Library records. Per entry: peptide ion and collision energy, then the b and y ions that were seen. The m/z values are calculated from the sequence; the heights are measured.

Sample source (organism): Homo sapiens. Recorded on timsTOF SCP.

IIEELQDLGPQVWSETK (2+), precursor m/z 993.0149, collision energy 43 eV
<peak mz="227.175" i="70"/> <b2>
<peak mz="356.218" i="53"/> <b3>
<peak mz="464.235" i="70"/> <y4>
<peak mz="485.261" i="100"/> <b4>
<peak mz="598.345" i="68"/> <b5>
<peak mz="650.314" i="57"/> <y5>
<peak mz="726.403" i="32"/> <b6>
<peak mz="749.383" i="63"/> <y6>
<peak mz="841.430" i="51"/> <b7>
<peak mz="954.514" i="29"/> <b8>
<peak mz="974.494" i="46"/> <y8>
<peak mz="1011.536" i="62"/> <b9>
<peak mz="1031.516" i="48"/> <y9>
<peak mz="1144.600" i="81"/> <y10>
<peak mz="1259.627" i="64"/> <y11>

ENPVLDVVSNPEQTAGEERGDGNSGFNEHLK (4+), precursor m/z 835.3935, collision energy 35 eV
<peak mz="244.093" i="44"/> <b2>
<peak mz="394.208" i="54"/> <y6^2>
<peak mz="397.256" i="47"/> <y3>
<peak mz="422.719" i="89"/> <y7^2>
<peak mz="440.214" i="91"/> <b4>
<peak mz="466.235" i="45"/> <y8^2>
<peak mz="526.298" i="48"/> <y4>
<peak mz="551.767" i="67"/> <y10^2>
<peak mz="553.298" i="50"/> <b5>
<peak mz="640.341" i="27"/> <y5>
<peak mz="668.325" i="49"/> <b6>
<peak mz="767.393" i="71"/> <b7>
<peak mz="787.410" i="97"/> <y6>
<peak mz="844.431" i="26"/> <y7>
<peak mz="844.885" i="40"/> <y15^2>
<peak mz="866.462" i="55"/> <b8>
<peak mz="873.396" i="80"/> <y16^2>
<peak mz="908.914" i="81"/> <y17^2>
<peak mz="931.463" i="27"/> <y8>
<peak mz="953.494" i="59"/> <b9>
<peak mz="959.438" i="70"/> <y18^2>
<peak mz="1023.467" i="43"/> <y19^2>
<peak mz="1087.989" i="80"/> <y20^2>
<peak mz="1136.515" i="100"/> <y21^2>
<peak mz="1164.589" i="36"/> <b11>
<peak mz="1193.536" i="37"/> <y22^2>

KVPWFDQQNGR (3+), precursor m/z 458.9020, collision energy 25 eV
<peak mz="232.140" i="71"/> <y2>
<peak mz="346.183" i="100"/> <y3>
<peak mz="432.702" i="48"/> <y7^2>
<peak mz="474.242" i="23"/> <y4>
<peak mz="511.303" i="33"/> <b4>
<peak mz="574.268" i="74"/> <y9^2>
<peak mz="602.300" i="48"/> <y5>
<peak mz="658.371" i="14"/> <b5>
<peak mz="717.327" i="63"/> <y6>
<peak mz="773.398" i="53"/> <b6>
<peak mz="864.396" i="25"/> <y7>
<peak mz="1050.475" i="35"/> <y8>

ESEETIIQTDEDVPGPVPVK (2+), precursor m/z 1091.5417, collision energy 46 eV
<peak mz="343.234" i="100"/> <y3>
<peak mz="576.215" i="82"/> <b5>
<peak mz="689.299" i="63"/> <b6>
<peak mz="693.429" i="53"/> <y7>
<peak mz="792.498" i="48"/> <y8>
<peak mz="802.383" i="90"/> <b7>
<peak mz="930.441" i="77"/> <b8>
<peak mz="1031.489" i="75"/> <b9>
<peak mz="1151.594" i="44"/> <y11>
<peak mz="1252.642" i="10"/> <y12>
<peak mz="1380.701" i="57"/> <y13>
<peak mz="1493.785" i="83"/> <y14>
<peak mz="1586.707" i="53"/> <b14>

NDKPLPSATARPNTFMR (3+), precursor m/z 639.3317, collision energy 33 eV
<peak mz="358.172" i="100"/> <b3>
<peak mz="547.282" i="29"/> <y9^2>
<peak mz="568.309" i="66"/> <b5>
<peak mz="576.312" i="72"/> <b11^2>
<peak mz="674.843" i="71"/> <y12^2>
<peak mz="731.385" i="69"/> <y13^2>
<peak mz="779.912" i="79"/> <y14^2>
<peak mz="843.959" i="34"/> <y15^2>
<peak mz="1093.557" i="53"/> <y9>

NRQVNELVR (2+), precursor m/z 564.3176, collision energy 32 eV
<peak mz="271.151" i="22"/> <b2>
<peak mz="274.187" i="41"/> <y2>
<peak mz="387.271" i="44"/> <y3>
<peak mz="399.210" i="80"/> <b3>
<peak mz="498.278" i="59"/> <b4>
<peak mz="516.314" i="65"/> <y4>
<peak mz="612.321" i="52"/> <b5>
<peak mz="630.357" i="25"/> <y5>
<peak mz="729.425" i="61"/> <y6>
<peak mz="741.364" i="100"/> <b6>
<peak mz="854.448" i="57"/> <b7>
<peak mz="857.484" i="57"/> <y7>
<peak mz="953.516" i="48"/> <b8>

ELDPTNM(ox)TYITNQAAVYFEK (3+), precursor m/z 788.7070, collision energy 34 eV
<peak mz="276.155" i="71"/> <y2>
<peak mz="358.161" i="75"/> <b3>
<peak mz="423.224" i="55"/> <y3>
<peak mz="535.269" i="64"/> <y9^2>
<peak mz="556.261" i="30"/> <b5>
<peak mz="585.793" i="72"/> <y10^2>
<peak mz="586.287" i="74"/> <y4>
<peak mz="670.304" i="100"/> <b6>
<peak mz="685.356" i="44"/> <y5>
<peak mz="756.393" i="87"/> <y6>
<peak mz="817.340" i="19"/> <b7>
<peak mz="827.430" i="63"/> <y7>
<peak mz="918.387" i="56"/> <b8>
<peak mz="955.454" i="46"/> <y16^2>
<peak mz="955.488" i="65"/> <y8>
<peak mz="1003.980" i="97"/> <y17^2>
<peak mz="1069.531" i="38"/> <y9>
<peak mz="1081.451" i="61"/> <b9>
<peak mz="1170.579" i="34"/> <y10>
<peak mz="1194.535" i="22"/> <b10>

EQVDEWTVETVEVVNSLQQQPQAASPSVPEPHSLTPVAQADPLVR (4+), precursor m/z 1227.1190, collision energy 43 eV
<peak mz="533.306" i="95"/> <y10^2>
<peak mz="601.246" i="51"/> <b5>
<peak mz="787.326" i="66"/> <b6>
<peak mz="800.944" i="54"/> <y15^2>
<peak mz="913.992" i="100"/> <y17^2>
<peak mz="987.442" i="84"/> <b8>
<peak mz="1055.568" i="79"/> <y20^2>
<peak mz="1099.084" i="16"/> <y21^2>
<peak mz="1116.484" i="45"/> <b9>
<peak mz="1166.653" i="35"/> <y11>
<peak mz="1234.151" i="53"/> <y24^2>
<peak mz="1282.677" i="42"/> <y25^2>
<peak mz="1346.706" i="80"/> <y26^2>

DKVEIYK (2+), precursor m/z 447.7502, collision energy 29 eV
<peak mz="244.129" i="68"/> <b2>
<peak mz="310.176" i="88"/> <y2>
<peak mz="343.198" i="100"/> <b3>
<peak mz="423.260" i="52"/> <y3>
<peak mz="472.240" i="61"/> <b4>
<peak mz="552.303" i="16"/> <y4>
<peak mz="585.324" i="74"/> <b5>
<peak mz="651.371" i="84"/> <y5>
<peak mz="748.388" i="55"/> <b6>
<peak mz="779.466" i="74"/> <y6>

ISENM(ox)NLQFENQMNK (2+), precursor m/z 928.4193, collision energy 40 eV
<peak mz="392.196" i="76"/> <y3>
<peak mz="591.244" i="45"/> <b5>
<peak mz="634.298" i="87"/> <y5>
<peak mz="705.287" i="100"/> <b6>
<peak mz="763.340" i="22"/> <y6>
<peak mz="818.371" i="90"/> <b7>
<peak mz="910.409" i="63"/> <y7>
<peak mz="1038.467" i="84"/> <y8>

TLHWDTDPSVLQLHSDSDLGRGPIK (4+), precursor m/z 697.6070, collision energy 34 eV
<peak mz="352.198" i="100"/> <b3>
<peak mz="377.680" i="7"/> <b6^2>
<peak mz="435.193" i="19"/> <b7^2>
<peak mz="570.372" i="35"/> <y5>
<peak mz="627.394" i="47"/> <y6>
<peak mz="641.331" i="86"/> <y12^2>
<peak mz="653.304" i="24"/> <b5>
<peak mz="697.341" i="77"/> <b12^2>
<peak mz="761.902" i="64"/> <y14^2>
<peak mz="869.379" i="27"/> <b7>
<peak mz="911.495" i="63"/> <y17^2>
<peak mz="960.021" i="72"/> <y18^2>